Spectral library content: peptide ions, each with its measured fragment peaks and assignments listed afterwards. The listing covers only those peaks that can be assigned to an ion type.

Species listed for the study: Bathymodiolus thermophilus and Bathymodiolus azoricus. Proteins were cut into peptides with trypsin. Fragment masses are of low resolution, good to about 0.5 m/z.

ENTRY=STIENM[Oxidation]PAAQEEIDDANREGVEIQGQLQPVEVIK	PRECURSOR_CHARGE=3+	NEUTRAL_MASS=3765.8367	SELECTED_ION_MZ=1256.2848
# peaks
1538.68;100% = y(28)++
1454.62;19% = y(26)++
1111.86;16% = y(20)++
1542.53;16% = b(28)++
684.45;15% = y(6)
1419.19;12% = y(25)++
1110.70;11% = y(10)
1054.00;11% = y(19)++
1169.24;10% = y(21)++
1238.78;10% = y(11)
1480.91;10% = y(13)
1144.28;8% = b(21)++
1329.40;8% = b(24)++
1351.84;7% = y(12)
1290.46;7% = y(23)++
925.69;6% = y(8)
1221.75;6% = y(11)-NH3
1357.65;5% = b(25)++
961.70;5% = y(17)++
1239.88;5% = y(11) iso1
1611.87;4% = y(29)++
Certainty: 0.99

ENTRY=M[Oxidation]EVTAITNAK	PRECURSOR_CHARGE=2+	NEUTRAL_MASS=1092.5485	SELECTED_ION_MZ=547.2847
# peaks
538.51;100% = p-H2O++
718.49;93% = y(7)
817.56;48% = y(8)
376.30;47% = b(3)
719.50;28% = y(7) iso1
277.19;24% = b(2)
433.37;22% = y(4)
617.44;20% = y(6)
818.58;16% = y(8) iso1
259.15;14% = b(2)-H2O
477.30;10% = b(4)
661.40;8% = b(6)
528.45;7% = y(5)-H2O
618.46;7% = y(6) iso1
377.34;6% = b(3) iso1
332.41;6% = y(3)
249.18;6% = a(2)
459.23;5% = b(4)-H2O
434.29;5% = y(4) iso1
946.62;3% = y(9)
358.27;3% = b(3)-H2O
947.55;3% = b(9)
Certainty: 0.90

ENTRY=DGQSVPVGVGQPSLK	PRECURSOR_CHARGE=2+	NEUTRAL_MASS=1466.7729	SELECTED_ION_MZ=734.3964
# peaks
981.59;100% = y(10)
982.58;31% = y(10) iso1
469.24;19% = b(5)-H2O
487.22;9% = b(5)
629.41;8% = y(6)
444.36;7% = y(4)
1024.48;6% = b(11)
785.52;6% = y(8)
839.48;4% = b(9)
370.26;3% = b(4)-H2O
1080.66;3% = y(11)
683.50;2% = b(7)
821.41;2% = b(9)-H2O
470.34;2% = b(5)-H2O iso1
1025.56;2% = b(11) iso1
488.26;1% = b(5) iso1
786.58;1% = y(8) iso1
840.50;1% = b(9) iso1
1081.73;1% = y(11) iso1
Certainty: 0.99

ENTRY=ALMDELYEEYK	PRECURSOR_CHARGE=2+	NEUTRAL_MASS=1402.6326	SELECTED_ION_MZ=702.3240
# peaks
731.37;100% = y(5)
1219.55;96% = y(9)
1088.55;94% = y(8)
610.44;92% = y(9)++
693.27;71% = p-H2O++
973.45;52% = y(7)
1089.51;44% = y(8) iso1
844.54;43% = y(6)
568.34;39% = y(4)
836.48;38% = b(7)
1094.55;36% = b(9)
673.42;29% = b(6)
732.40;29% = y(5) iso1
1220.56;27% = y(9) iso1
1257.50;24% = b(10)
560.19;22% = b(5)
965.47;22% = b(8)
808.45;18% = a(7)
845.54;16% = y(6) iso1
1095.54;16% = b(9) iso1
439.35;16% = y(3)
1258.60;16% = b(10) iso1
542.21;15% = b(5)-H2O
674.41;15% = b(6) iso1
421.28;14% = y(3)-H2O
310.30;14% = y(2)
667.10;12% = y(10)++
569.23;10% = y(4) iso1
431.36;10% = b(4)
837.40;6% = b(7) iso1
Certainty: 0.99